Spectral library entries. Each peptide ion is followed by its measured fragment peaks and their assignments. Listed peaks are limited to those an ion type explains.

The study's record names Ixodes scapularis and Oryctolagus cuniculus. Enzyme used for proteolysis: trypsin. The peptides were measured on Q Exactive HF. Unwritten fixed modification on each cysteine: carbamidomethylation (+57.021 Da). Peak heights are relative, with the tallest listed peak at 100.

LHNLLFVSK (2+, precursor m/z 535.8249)
84.082 <30> <imm(K-NH3)>
86.097 <100> <imm(L/I)>
110.072 <49> <imm(H)>
120.082 <77> <imm(F)>
129.103 <43> <y1-H2O>
130.087 <13> <y1-NH3>
147.114 <18> <y1>
216.136 <7> <y2-H2O>
223.157 <16> <a2>
234.146 <17> <y2>
251.152 <57> <b2>
333.213 <6> <y3>
341.220 <6> <int(NLL)>
365.195 <6> <b3>
479.285 <12> <y8++>
820.498 <15> <y7>
Est. probability: 99%

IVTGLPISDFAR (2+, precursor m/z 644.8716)
120.082 <19> <imm(F)>
159.078 <8> <int(TG)>
173.130 <6> <int(VT-CO)>
175.120 <13> <y1>
183.150 <12> <int(LP-CO)>
185.166 <75> <a2>
201.125 <17> <int(VT)>
211.147 <7> <int(LP)>
213.161 <37> <b2>
240.136 <7> <int(VTG-H2O)>
258.146 <5> <int(VTG)>
272.163 <31> <int(TGL)>
314.210 <4> <b3>
343.235 <12> <a4>
353.220 <15> <b4-H2O>
371.231 <21> <b4>
393.227 <11> <y3>
403.215 <18> <y7++>
466.305 <8> <b5-H2O>
595.288 <17> <y5>
708.373 <6> <y6>
787.408 <5> <y7-H2O>
805.427 <100> <y7>
975.531 <5> <y9>
1076.579 <15> <y10>
Est. probability: 99%

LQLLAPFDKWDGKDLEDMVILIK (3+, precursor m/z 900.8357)
199.182 <9> <int(LL-CO)>
225.124 <19> <b2-NH3>
227.177 <15> <int(LL)>
242.152 <100> <b2>
260.198 <9> <y2>
298.214 <8> <int(LLA)>
338.211 <13> <b3-NH3>
355.237 <58> <b3>
360.158 <11> <int(PFD)>
373.284 <22> <y3>
426.274 <18> <int(QLLA)>
431.193 <4> <int(APFD)>
468.321 <4> <b4>
486.368 <12> <y4>
488.254 <10> <int(PFDK)>
716.477 <12> <y6>
789.361 <18> <int(PFDKWD)>
959.519 <7> <y16++>
960.539 <10> <y8>
1081.571 <41> <y18++>
1108.584 <4> <y19-NH3++>
1109.084 <7> <y19-NH3++ M+1>
1117.083 <19> <y19++>
1117.589 <31> <y19++ M+1>
1165.116 <4> <y20-NH3++>
1173.635 <10> <y20++>
1174.136 <21> <y20++ M+1>
1188.661 <13> <y10>
1230.182 <15> <y21++>
1230.679 <26> <y21++ M+1>
1373.774 <14> <y12>
Est. probability: 99%

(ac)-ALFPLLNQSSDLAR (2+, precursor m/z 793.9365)
120.082 <82> <imm(F)>
158.094 <1> <y1-NH3>
175.120 <13> <y1>
183.150 <31> <int(PL-CO)>
199.145 <4> <a2>
211.145 <37> <int(PL)>
217.135 <2> <int(FP-CO)>
227.140 <100> <b2>
233.166 <5> <int(LF-CO)>
243.110 <1> <int(NQ)>
245.130 <3> <int(FP)>
246.157 <9> <y2>
261.161 <1> <int(LF)>
324.230 <15> <int(PLL)>
346.215 <10> <a3>
356.196 <1> <b3-H2O>
358.215 <5> <int(LFP)>
359.243 <23> <y3>
374.210 <35> <b3>
438.273 <8> <int(PLLN)>
471.259 <13> <b4>
474.271 <6> <y4>
561.303 <13> <y5>
566.333 <6> <b5-H2O>
584.348 <5> <b5>
598.329 <2> <y11-H2O++>
598.823 <7> <y11-NH3++>
607.334 <51> <y11++>
630.326 <1> <y6-H2O>
648.335 <33> <y6>
653.365 <1> <int(PLLNQS)>
672.359 <1> <y12-NH3++>
680.869 <9> <y12++>
758.384 <4> <y7-H2O>
759.371 <7> <y7-NH3>
776.395 <19> <y7>
872.429 <2> <y8-H2O>
873.415 <8> <y8-NH3>
890.439 <69> <y8>
986.500 <5> <y9-NH3>
1003.524 <48> <y9>
1099.578 <1> <y10-NH3>
1116.609 <13> <y10>
1195.653 <2> <y11-H2O>
1196.642 <5> <y11-NH3>
1213.662 <75> <y11>
1360.732 <2> <y12>
Est. probability: 99%

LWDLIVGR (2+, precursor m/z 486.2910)
72.082 <17> <imm(V)>
86.097 <100> <imm(L/I)>
159.092 <16> <imm(W)>
175.120 <8> <y1>
232.142 <11> <y2>
272.177 <43> <a2>
300.172 <27> <b2>
331.210 <18> <y3>
415.198 <15> <b3>
444.297 <27> <y4>
557.379 <16> <y5>
672.410 <33> <y6>
Est. probability: 99%